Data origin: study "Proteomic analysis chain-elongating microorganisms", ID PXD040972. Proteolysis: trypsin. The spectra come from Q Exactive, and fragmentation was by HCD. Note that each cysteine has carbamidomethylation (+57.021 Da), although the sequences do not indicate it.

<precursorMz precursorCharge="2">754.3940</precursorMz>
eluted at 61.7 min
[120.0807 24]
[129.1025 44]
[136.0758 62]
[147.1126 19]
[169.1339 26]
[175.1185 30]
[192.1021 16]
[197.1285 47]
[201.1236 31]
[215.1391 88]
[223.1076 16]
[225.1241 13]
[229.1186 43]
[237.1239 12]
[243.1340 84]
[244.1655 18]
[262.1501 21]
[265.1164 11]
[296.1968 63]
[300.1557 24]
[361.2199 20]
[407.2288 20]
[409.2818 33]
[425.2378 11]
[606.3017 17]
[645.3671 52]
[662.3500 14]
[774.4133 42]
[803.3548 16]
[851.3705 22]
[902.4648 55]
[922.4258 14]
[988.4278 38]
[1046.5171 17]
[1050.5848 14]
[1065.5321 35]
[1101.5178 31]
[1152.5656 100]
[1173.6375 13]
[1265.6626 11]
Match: ELISYQEGQVVSR (confidence 0.99)
Modified residues: none
Monoisotopic mass: 1506.7678 Da
Matched intensity: 52%
Bond coverage: 9 of 12
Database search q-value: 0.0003
Precursor neutral mass: 1506.773 Da
Identified fragments:
[120.0807 24] <unknown>
[129.1025 44] <unknown>
[136.0758 62] <immonium Y>
[147.1126 19] <unknown>
[169.1339 26] <unknown>
[175.1185 30] <y1+>
[192.1021 16] <unknown>
[197.1285 47] <unknown>
[201.1236 31] <int IS>
[215.1391 88] <a2+>
[223.1076 16] <unknown>
[225.1241 13] <b2-H2O+>
[229.1186 43] <unknown>
[237.1239 12] <unknown>
[243.1340 84] <b2+>
[244.1655 18] <unknown>
[262.1501 21] <y2+>
[265.1164 11] <unknown>
[296.1968 63] <unknown>
[300.1557 24] <unknown>
[361.2199 20] <y3+>
[407.2288 20] <unknown>
[409.2818 33] <unknown>
[425.2378 11] <b4-H2O+>
[606.3017 17] <unknown>
[645.3671 52] <y6+>
[662.3500 14] <unknown>
[774.4133 42] <y7+>
[803.3548 16] <unknown>
[851.3705 22] <unknown>
[902.4648 55] <y8+>
[922.4258 14] <unknown>
[988.4278 38] <unknown>
[1046.5171 17] <unknown>
[1050.5848 14] <unknown>
[1065.5321 35] <y9+>
[1101.5178 31] <unknown>
[1152.5656 100] <y10+>
[1173.6375 13] <unknown>
[1265.6626 11] <y11+>